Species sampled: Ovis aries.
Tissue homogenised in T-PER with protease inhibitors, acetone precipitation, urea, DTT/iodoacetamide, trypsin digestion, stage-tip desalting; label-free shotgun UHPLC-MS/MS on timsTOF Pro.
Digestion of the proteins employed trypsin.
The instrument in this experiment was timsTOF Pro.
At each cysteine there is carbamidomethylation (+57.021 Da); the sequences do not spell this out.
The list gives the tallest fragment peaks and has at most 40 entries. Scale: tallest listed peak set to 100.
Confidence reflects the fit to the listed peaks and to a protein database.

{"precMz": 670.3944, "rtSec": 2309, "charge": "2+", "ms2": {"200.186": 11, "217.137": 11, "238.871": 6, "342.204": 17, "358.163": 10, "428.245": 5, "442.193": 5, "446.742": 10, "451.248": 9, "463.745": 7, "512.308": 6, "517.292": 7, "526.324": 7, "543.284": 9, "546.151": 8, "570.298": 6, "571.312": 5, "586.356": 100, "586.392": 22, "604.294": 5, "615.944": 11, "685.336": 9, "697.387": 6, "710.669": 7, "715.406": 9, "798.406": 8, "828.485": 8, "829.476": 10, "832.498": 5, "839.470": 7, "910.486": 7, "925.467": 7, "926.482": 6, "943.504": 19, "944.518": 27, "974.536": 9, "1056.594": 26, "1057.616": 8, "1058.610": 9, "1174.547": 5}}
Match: VAILDIEPQTLK
ID confidence: 0.90
Modified residues: none; Intensity explained: 46%; Bonds covered: 5 of 11; Neutral mass: 1338.774 Da; Residues the ladder does not order: V1-I3, P8-K12
Annotated peaks: 342.20 (ILD internal) | 358.16 (DIE internal) | 463.75 (y8-NH3++) | 512.31 (b5) | 586.36 (y5) | 697.39 (y6-H2O) | 715.41 (y6) | 828.49 (y7) | 926.48 (y8-NH3) | 943.50 (y8) | 1056.59 (y9)